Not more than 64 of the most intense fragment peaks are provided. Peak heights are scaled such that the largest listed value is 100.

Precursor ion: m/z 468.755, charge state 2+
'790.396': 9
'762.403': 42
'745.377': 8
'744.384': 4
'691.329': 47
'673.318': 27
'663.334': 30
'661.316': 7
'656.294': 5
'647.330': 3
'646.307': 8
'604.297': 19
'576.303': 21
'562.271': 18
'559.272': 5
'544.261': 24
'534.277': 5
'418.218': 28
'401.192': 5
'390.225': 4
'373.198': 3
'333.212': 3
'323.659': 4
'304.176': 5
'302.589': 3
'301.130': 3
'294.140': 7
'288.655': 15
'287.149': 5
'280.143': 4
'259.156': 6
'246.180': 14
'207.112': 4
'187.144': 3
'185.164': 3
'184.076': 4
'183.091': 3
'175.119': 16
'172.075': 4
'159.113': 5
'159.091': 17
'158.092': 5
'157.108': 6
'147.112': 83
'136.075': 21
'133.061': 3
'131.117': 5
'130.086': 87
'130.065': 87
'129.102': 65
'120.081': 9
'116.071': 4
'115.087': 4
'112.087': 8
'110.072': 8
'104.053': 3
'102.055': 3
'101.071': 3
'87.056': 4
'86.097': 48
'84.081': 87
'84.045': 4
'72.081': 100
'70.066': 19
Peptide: RFNWSVK (99%)
PTMs: none
Chemical formula: C44H65N13O10
Share of listed intensity explained: 65%
Backbone bonds with an ion: 5 of 6
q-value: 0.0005
Protein: Ribosomal protein L37 (PF3D7_0706400, C0H4L5)
Residues whose order the peaks leave open: R1-F2
Fragment assignments: {"147.112": "y1", "246.180": "y2", "333.212": "y3", "304.176": "b2", "418.218": "b3", "604.297": "b4", "691.329": "b5", "790.396": "b6", "129.102": "y1-H2O", "130.086": "y1-NH3", "287.149": "b2-NH3", "401.192": "b3-NH3", "294.140": "b4-NH3++", "673.318": "b5-H2O", "390.225": "a3", "576.303": "a4", "663.334": "a5", "762.403": "a6", "301.130": "internal NW", "72.081": "immonium V", "84.081": "immonium K-NH3", "87.056": "immonium N", "112.087": "immonium R-NH3", "120.081": "immonium F", "159.091": "immonium W"}

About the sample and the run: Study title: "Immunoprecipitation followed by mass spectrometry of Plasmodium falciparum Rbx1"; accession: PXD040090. Species sampled: Plasmodium falciparum 3D7. Interaction partners of the Plasmodium falciparum RING-box protein Rbx1 were identified by Myc-Trap immunoprecipitation from parasites episomally expressing myc-tagged PfRbx1. Wild type D10 parasites processed the same way served as the control, with three experiments each. Sample details: treatment: Myc-Trap immunoprecipitation; extract: anti-Myc immunoprecipitate eluate. Cleaved with trypsin. Fragment spectra were generated by HCD and measured on Q Exactive HF.